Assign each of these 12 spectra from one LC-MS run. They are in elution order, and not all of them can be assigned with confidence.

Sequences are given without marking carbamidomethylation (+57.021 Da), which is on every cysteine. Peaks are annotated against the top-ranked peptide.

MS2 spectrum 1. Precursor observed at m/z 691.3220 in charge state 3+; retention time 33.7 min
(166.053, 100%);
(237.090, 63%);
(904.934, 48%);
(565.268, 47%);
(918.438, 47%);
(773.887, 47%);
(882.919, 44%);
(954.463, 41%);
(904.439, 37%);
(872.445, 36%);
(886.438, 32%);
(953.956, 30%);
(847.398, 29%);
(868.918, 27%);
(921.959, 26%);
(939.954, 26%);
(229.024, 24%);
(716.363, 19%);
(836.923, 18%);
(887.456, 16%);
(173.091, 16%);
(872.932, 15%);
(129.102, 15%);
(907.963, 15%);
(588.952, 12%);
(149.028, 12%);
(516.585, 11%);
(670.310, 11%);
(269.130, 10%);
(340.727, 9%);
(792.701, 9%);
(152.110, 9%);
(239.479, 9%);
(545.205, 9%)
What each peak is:
166.053: y1 +M(+15.99)
237.090: y2 +A
716.363: b12^2
773.887: b13^2 +D
847.398: b14^2 +M(+15.99)
882.919: b15^2 +A
918.438: b16^2 +A
953.956: b17^2 +A
173.091: y2-CH4SO
954.463: b17^2 iso1
Top candidate: KARLAEQAERYDDM(+15.99)AAAM(+15.99)
Assignment confidence: probable

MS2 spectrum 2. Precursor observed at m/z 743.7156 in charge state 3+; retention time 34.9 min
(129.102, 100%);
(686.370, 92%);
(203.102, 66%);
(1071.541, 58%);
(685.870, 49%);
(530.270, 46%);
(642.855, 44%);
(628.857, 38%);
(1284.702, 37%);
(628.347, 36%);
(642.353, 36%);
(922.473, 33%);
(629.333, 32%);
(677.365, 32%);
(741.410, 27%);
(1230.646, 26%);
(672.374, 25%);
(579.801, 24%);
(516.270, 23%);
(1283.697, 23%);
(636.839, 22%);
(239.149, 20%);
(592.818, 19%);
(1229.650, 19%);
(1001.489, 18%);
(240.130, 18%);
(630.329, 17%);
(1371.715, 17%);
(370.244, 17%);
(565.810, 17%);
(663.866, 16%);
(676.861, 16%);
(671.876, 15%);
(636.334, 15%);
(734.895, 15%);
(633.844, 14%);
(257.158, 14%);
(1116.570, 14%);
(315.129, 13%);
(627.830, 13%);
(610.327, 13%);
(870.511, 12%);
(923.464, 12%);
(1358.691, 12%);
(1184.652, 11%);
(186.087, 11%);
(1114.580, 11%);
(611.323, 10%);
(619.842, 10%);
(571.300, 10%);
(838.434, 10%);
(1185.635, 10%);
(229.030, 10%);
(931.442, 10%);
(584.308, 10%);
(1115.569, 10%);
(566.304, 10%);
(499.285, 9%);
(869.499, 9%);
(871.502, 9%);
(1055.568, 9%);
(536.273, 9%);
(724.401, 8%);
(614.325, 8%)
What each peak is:
1071.541: y11
536.273: y11^2
1001.489: y20^2
922.473: b9
530.270: b10^2 +H
579.801: b11^2 +V
Top candidate: KVGSLDNAHHVPGGGNVKIDSQ
Assignment confidence: possible

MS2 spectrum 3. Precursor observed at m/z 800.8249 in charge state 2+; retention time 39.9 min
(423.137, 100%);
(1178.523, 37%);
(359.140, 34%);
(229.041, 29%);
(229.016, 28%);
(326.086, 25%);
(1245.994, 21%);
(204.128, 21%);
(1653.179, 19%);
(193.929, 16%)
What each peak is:
326.086: y2 +M(+15.99)C
423.137: y3 +P
1178.523: b9
359.140: y3-CH4SO
Top candidate: KEFCQQEVEPM(+15.99)C
Assignment confidence: possible

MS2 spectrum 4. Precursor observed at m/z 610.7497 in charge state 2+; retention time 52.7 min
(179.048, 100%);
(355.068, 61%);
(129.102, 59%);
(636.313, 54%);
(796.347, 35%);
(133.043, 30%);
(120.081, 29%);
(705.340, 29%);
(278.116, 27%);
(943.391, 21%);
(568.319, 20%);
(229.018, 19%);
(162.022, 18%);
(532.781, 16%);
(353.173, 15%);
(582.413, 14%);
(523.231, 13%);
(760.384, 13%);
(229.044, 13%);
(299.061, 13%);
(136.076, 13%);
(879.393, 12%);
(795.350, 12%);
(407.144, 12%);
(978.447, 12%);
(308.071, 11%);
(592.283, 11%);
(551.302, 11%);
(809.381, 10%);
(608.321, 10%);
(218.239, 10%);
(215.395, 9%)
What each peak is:
179.048: y1 +C
278.116: y2 +V
523.231: b4
636.313: b5 +L
796.347: b6 +C
943.391: b7 +M(+15.99)
407.144: y3-H2O
978.447: b8-CH4SO
608.321: a5
120.081: imm. F
133.043: imm. C(cam)
Top candidate: KSCFLCM(+15.99)VC
Assignment confidence: confident

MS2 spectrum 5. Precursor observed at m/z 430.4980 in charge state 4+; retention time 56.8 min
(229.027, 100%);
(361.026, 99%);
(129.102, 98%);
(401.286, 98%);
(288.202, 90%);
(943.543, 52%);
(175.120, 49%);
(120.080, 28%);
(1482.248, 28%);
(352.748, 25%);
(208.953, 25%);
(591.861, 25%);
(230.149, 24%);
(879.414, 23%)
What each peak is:
175.120: y1 +R
288.202: y2 +L
401.286: y3 +L
943.543: y8
230.149: b2 +KT
Top candidate: KTPIAAGHPSMNLLLR
Assignment confidence: probable

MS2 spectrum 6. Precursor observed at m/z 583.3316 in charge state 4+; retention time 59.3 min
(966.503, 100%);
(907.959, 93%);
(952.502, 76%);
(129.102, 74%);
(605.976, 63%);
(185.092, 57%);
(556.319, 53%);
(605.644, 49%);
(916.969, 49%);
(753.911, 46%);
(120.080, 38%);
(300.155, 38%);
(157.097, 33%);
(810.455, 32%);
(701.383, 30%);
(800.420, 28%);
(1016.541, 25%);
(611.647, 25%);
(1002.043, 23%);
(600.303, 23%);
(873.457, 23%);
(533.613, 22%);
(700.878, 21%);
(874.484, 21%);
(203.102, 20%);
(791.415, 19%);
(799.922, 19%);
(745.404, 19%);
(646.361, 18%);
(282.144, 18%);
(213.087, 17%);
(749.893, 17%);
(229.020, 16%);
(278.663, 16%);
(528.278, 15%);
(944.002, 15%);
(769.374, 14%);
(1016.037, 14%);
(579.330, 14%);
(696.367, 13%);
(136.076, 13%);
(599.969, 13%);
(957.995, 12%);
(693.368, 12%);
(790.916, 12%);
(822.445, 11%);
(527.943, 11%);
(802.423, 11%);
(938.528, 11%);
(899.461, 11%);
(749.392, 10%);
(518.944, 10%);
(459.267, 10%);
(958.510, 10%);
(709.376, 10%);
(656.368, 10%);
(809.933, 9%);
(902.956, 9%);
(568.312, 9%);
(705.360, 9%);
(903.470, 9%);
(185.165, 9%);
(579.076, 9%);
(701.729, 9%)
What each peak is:
459.267: y4
556.319: y5 +P
278.663: y5^2
646.361: y11^2
753.911: y13^2 +TN
810.455: y14^2 +L
874.484: y15^2 +Q
938.528: y16^2 +Q
701.729: y18^3 +LN
745.404: y13-NH3^2
822.445: b14-H2O^2
579.076: precursor-NH3^4
579.330: precursor-NH3^4 iso1
Top candidate: KVLNQQLTNHIRDTLPGLRN
Assignment confidence: probable

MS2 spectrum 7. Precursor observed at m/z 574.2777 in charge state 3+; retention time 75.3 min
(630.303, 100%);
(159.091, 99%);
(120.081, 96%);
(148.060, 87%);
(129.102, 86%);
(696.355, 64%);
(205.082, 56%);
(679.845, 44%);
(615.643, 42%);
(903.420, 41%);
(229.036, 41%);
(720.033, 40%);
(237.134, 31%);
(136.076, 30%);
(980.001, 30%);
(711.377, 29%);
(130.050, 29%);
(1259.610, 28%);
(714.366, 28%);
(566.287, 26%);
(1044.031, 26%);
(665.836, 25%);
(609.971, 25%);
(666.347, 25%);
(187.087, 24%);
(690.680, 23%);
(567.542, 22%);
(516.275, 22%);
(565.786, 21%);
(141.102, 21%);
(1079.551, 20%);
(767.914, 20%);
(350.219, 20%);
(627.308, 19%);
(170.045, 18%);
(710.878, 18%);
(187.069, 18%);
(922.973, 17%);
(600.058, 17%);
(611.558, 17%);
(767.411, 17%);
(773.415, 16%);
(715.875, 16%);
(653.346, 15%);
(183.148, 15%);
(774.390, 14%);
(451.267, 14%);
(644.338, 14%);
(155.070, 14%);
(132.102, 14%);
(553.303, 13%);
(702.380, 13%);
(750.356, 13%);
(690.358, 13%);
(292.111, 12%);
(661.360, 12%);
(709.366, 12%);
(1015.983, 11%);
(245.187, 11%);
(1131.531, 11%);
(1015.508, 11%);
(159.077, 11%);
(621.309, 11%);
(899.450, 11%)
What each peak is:
148.060: y1 +E
205.082: y2 +G
292.111: y3 +S
565.786: b9^2
1259.610: b10 +E
630.303: b10^2
679.845: b11^2 +V
130.050: y1-H2O
187.069: y2-H2O
621.309: b10-H2O^2
750.356: b13-NH3^2
136.076: imm. Y
566.287: b9^2 iso1
Top candidate: KGDYYRYLAEVASGE
Assignment confidence: probable

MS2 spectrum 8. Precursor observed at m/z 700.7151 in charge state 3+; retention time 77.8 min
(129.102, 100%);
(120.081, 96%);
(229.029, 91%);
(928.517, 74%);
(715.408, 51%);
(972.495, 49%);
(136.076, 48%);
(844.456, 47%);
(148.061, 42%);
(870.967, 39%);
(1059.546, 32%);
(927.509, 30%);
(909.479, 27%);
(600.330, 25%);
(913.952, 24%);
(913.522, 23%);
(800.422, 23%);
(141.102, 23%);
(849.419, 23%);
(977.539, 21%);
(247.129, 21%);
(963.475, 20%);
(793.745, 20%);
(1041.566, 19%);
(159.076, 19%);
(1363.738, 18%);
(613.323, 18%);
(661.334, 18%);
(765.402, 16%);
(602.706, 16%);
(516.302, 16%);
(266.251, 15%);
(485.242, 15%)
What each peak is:
148.061: y1 +E
247.129: y2 +V
715.408: y6
844.456: y7 +E
1059.546: y9 +SQ
600.330: b5
928.517: b8 +VTQ
870.967: b15^2
927.509: b16^2 +I
Top candidate: KTLQEVTQLSQEAQRIVE
Assignment confidence: confident

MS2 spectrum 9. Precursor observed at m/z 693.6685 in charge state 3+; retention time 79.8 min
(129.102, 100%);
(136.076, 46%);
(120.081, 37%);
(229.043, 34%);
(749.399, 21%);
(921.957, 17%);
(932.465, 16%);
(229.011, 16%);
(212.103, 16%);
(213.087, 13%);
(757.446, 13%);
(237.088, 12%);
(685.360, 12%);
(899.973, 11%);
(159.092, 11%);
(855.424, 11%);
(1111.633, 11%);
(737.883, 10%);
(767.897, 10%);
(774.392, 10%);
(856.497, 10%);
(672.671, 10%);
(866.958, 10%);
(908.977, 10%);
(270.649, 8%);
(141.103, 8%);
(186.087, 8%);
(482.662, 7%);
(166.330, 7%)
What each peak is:
237.088: y2 +M(+15.99)A
757.446: b7
856.497: b8 +V
749.399: b13^2
921.957: b16^2 +ETD
855.424: b15-H2O^2
159.092: imm. W
Top candidate: KSSILLDVKPWDDETDM(+15.99)A
Assignment confidence: possible

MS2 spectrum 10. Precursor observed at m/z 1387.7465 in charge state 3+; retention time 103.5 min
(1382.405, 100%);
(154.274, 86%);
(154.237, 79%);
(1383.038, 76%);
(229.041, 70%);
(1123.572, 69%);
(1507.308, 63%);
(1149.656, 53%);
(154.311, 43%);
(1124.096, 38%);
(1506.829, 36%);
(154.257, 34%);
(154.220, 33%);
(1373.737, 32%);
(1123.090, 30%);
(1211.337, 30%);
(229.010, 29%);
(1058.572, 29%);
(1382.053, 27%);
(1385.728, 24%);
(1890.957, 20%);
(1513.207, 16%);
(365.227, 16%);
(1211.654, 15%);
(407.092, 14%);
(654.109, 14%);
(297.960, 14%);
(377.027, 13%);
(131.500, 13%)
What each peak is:
1058.572: y18^2
1123.090: y19^2 +E
1385.728: y24^2
365.227: b3 +KHV
1149.656: b10
1382.053: precursor-NH3^3
Top candidate: KHVPRAVFVDLEPTVIDEVRTGTYRQLFHPEQLITG
Assignment confidence: possible

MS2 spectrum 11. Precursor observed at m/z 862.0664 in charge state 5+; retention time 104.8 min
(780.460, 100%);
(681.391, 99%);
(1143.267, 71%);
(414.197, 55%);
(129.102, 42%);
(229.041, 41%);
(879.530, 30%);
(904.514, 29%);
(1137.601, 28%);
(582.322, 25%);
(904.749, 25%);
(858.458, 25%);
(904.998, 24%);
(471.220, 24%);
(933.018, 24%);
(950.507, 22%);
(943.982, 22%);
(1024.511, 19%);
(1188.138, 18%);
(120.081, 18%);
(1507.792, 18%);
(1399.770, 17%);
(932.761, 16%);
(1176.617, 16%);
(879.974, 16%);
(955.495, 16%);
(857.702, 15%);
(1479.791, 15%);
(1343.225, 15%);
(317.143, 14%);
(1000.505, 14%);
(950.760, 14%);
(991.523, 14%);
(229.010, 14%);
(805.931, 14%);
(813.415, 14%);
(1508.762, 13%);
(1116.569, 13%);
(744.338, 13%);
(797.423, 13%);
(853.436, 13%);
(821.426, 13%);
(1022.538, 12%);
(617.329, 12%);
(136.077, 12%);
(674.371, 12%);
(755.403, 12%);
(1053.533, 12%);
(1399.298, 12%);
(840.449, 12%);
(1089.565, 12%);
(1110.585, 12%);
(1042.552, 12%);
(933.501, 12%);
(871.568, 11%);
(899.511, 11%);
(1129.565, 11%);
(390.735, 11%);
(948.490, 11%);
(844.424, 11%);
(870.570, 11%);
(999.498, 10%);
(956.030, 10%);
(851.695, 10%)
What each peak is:
317.143: y4
414.197: y5 +P
471.220: y6 +G
744.338: y8 +LC
1053.533: y11 +PLV
1143.267: y31^3
582.322: b6
681.391: b7 +V
780.460: b8 +V
390.735: b8^2
879.530: b9 +V
1042.552: b28^3
1089.565: y20-NH3^2
956.030: b18-NH3^2
991.523: b19-NH3^2
858.458: precursor-H2O^5
136.077: imm. Y
Top candidate: KVAAPDVVVPTLDTVRHEALLYTWLAEHKPLVLCGPPGSG
Assignment confidence: probable

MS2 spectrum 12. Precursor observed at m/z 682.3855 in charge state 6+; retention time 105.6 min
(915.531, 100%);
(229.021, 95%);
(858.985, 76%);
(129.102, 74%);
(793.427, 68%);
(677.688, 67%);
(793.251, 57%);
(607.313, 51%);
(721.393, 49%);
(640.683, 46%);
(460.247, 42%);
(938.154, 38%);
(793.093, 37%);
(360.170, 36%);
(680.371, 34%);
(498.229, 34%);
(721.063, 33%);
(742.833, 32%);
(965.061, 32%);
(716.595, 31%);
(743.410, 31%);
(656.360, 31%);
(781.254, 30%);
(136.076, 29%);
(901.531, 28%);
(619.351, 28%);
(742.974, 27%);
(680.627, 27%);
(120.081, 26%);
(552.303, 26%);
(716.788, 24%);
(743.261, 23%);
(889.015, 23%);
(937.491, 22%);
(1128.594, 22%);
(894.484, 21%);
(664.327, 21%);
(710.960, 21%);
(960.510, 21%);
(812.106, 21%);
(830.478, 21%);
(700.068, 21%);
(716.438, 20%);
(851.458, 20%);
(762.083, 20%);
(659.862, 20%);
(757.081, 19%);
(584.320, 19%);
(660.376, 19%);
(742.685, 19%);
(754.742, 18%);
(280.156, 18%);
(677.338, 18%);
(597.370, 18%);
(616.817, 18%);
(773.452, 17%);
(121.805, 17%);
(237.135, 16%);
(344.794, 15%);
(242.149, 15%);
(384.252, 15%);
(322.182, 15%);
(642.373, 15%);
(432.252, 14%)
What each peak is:
552.303: y8^2
616.817: y9^2 +E
960.510: y15^2
640.683: y15^3
721.063: y17^3 +LQ
830.478: b14^2
858.985: b15^2 +G
915.531: b16^2 +L
965.061: b17^2 +V
721.393: y11-NH3^2
136.076: imm. Y
Top candidate: KVVKDTTRYQVLLDGLVLQGLYQLLEPRM(+15.99)IVRCR
Assignment confidence: possible

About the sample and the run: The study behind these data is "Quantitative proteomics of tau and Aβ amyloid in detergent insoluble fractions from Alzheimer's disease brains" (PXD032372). The sample analysed here came from Homo sapiens. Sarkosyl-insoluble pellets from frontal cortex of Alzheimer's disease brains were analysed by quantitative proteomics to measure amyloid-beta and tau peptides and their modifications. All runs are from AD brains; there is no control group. Sample details: material: frontal cortex; clinical group: Alzheimer's disease. The digestion used Lys-N. Spectra from Orbitrap Eclipse, fragmentation method HCD.